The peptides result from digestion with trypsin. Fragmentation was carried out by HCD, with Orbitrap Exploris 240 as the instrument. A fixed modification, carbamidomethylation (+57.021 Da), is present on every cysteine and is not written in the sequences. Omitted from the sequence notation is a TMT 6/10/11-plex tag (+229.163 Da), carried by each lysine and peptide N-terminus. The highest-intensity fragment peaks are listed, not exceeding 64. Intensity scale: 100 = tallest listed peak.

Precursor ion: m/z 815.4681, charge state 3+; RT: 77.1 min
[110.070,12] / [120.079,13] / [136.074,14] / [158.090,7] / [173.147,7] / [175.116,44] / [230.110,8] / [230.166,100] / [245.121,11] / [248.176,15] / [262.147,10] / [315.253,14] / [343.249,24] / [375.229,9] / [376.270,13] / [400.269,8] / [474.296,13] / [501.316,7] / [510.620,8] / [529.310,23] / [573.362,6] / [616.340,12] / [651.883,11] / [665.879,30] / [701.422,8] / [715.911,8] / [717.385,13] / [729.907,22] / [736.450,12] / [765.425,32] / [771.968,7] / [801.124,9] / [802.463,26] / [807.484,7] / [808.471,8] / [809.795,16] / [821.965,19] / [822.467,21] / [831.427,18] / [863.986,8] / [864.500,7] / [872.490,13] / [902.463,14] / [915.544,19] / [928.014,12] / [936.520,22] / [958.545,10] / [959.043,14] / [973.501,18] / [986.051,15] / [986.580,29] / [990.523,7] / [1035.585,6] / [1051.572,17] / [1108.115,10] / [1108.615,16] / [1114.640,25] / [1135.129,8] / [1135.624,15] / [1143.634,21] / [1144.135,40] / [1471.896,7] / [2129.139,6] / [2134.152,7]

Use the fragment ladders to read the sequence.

From precursor m/z 815.4681 and charge 3+, the neutral mass comes to 2443.382 Da.

y ions in order from the C-terminus, measured from water plus a proton (19.018):
y1 175.116: +156.098 = R
y2 262.147: +87.031 = S
y3 375.229: +113.082 = L/I
y4 474.296: +99.067 = V
y5 573.362: +99.066 = V
y6 701.422: +128.060 = Q
y7 802.463: +101.041 = T
y8 915.544: +113.081 = L/I
y9 986.580: +71.036 = A
y10 1114.640: +128.060 = Q
y11 1471.896: +357.256 = K(+229.16)
Gap between the last y ion and the whole peptide (MH+): 972.49 = residues left unassigned

Stepping through the b ions from the N-terminus, beginning from a proton (1.007):
b1 343.249: +342.242 = L/I with the terminal +229.16
b2 400.269: +57.020 = G
b3 529.310: +129.041 = E
b4 616.340: +87.030 = S
b5 717.385: +101.045 = T
b6 831.427: +114.042 = N
b7 902.463: +71.036 = A
b8 973.501: +71.038 = A

Match: LGESTNAAKQAITQVVISR, calculated mass 2443.416 Da. These steps cannot tell L from I.

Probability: 99%
What each peak is:
- y1-NH3, 158.090
- y1, 175.116
- internal-TQ, 230.110
- tag ion, 230.166
- y2-NH3, 245.121
- y2, 262.147
- a1, 315.253
- b1, 343.249
- y3, 375.229
- b2, 400.269
- y4, 474.296
- a3, 501.316
- b3, 529.310
- y5, 573.362
- b4, 616.340
- b9^2+, 665.879
- y6, 701.422
- b5, 717.385
- b10^2+, 729.907
- y11^2+, 736.450
- b11^2+, 765.425
- y12^2+, 771.968
- y7, 802.463
- y13^2+, 807.484
- p-NH3^3+, 809.795
- b12^2+, 821.965
- b12^2+ isotope, 822.467
- b6, 831.427
- y14^2+, 864.500
- b13^2+, 872.490
- b7, 902.463
- y8, 915.544
- b14^2+, 936.520
- y16^2+, 958.545
- y16^2+ isotope, 959.043
- b8, 973.501
- b15^2+, 986.051
- y9, 986.580
- b16^2+, 1035.585
- y18^2+, 1051.572
- y10, 1114.640
- y11, 1471.896